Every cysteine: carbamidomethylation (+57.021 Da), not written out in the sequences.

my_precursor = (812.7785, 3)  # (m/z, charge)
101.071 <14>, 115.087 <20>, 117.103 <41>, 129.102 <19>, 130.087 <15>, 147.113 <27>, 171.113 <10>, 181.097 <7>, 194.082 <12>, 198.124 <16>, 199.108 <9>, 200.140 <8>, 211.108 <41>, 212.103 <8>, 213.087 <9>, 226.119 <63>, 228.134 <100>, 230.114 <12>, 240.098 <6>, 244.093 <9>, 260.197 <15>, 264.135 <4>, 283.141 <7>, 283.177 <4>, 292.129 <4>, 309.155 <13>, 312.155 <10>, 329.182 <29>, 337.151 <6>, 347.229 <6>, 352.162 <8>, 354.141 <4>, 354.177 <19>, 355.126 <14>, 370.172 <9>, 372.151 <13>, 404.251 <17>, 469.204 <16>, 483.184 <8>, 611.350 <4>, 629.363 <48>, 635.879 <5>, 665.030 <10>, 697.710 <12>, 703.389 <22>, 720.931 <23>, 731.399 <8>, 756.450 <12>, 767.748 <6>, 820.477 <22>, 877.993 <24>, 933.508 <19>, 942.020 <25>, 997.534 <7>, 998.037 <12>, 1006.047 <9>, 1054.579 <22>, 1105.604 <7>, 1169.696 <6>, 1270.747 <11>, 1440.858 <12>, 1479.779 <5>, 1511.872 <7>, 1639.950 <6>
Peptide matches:
1. VQTPQQDQAGITSIRALPQGSIK, probability 99%
Monoisotopic mass: 2435.3132 Da
Precursor error: +0.2 ppm
Cleavages seen: 15 of 22
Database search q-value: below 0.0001
From protein: Unconventional myosin-XIX (Myo19, Q5SV80)
Organism: Mus musculus
Residues the ladder does not order: V1-Q2, G10-I11, S13-L17, P18-Q19
Labelled peaks: 147.113 = y1 +K | 260.197 = y2 +I | 347.229 = y3 +S | 404.251 = y4 +G | 629.363 = y6 +PQ | 1169.696 = y11 | 1270.747 = y12 +T | 635.879 = y12^2 | 1440.858 = y14 +GI | 720.931 = y14^2 | 756.450 = y15^2 +A | 1639.950 = y16 +Q | 820.477 = y16^2 | 877.993 = y17^2 +D | 942.020 = y18^2 +Q | 1006.047 = y19^2 +Q | 1054.579 = y20^2 +P | 703.389 = y20^3 | 228.134 = b2 +VQ | 329.182 = b3 +T | 129.102 = y1-H2O | 130.087 = y1-NH3 | 611.350 = y6-H2O | 933.508 = y18-NH3^2 | 997.534 = y19-NH3^2 | 211.108 = b2-NH3 | 312.155 = b3-NH3 | 200.140 = a2 | 171.113 = internal-GI | 181.097 = internal-TP-H2O | 198.124 = internal-PQ-CO | 199.108 = internal-TP | 212.103 = internal-QT-H2O | 226.119 = internal-PQ | 230.114 = internal-QT | 244.093 = internal-QD | 283.141 = internal-PQG | 354.177 = internal-PQQ | 370.172 = internal-PQGS | 372.151 = internal-QQD | 469.204 = internal-PQQD | 101.071 = imm(Q) | 998.037 = y19-NH3^2 iso1

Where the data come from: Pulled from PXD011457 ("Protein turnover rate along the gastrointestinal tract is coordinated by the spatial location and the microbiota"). Biological source: Mus musculus. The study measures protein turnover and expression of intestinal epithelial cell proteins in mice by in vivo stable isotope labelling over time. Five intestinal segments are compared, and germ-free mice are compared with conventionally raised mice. Enzymatic digestion was performed using trypsin. Fragmentation | HCD.